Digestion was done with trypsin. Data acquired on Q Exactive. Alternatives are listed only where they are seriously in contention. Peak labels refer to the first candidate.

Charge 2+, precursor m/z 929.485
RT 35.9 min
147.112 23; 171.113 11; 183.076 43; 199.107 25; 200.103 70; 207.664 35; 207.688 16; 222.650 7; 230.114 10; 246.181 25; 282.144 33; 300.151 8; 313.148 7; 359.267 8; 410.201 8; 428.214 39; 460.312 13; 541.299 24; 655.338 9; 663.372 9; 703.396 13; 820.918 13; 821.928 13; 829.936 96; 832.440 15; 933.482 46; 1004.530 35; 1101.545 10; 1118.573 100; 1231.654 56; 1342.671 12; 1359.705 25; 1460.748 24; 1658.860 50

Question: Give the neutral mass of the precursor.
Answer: Computed: 1856.955 Da. Method: (m/z − 1.00728) × 2.

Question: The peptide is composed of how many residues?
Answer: 17 residues in total.

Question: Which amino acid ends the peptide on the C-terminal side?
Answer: Lysine (K).

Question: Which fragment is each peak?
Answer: y1 +K (147.112); y2 +V (246.181); y3 +L (359.267); y4 +T (460.312); y6 +QD (703.396); y7 +E (832.440); y8 +T (933.482); y9 +A (1004.530); y10 +N (1118.573); y11 +L (1231.654); y12 +Q (1359.705); y13 +T (1460.748); y15 +PT (1658.860); y15++ (829.936); b2 +AQ (200.103); y10-NH3 (1101.545); y12-NH3 (1342.671); y15-H2O++ (820.918); b2-NH3 (183.076); int. PT-CO (171.113); int. PT (199.107); int. TQ (230.114); int. QPTT (428.214); int. PTTQL (541.299); int. PTTQLN (655.338)

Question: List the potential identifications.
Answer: AQPTTQLNATEQDTLVK
Confidence in the match: 99%

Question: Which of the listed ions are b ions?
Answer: b2.

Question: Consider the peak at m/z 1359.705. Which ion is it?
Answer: m/z 1359.705 represents y12, namely the last 12 residues (QLNATEQDTLVK), charge 1+.

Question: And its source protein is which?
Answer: TNT domain-containing protein (RAM_04180, A0A9R0U693), residues 4 to 20.

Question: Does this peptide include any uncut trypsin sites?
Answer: Zero.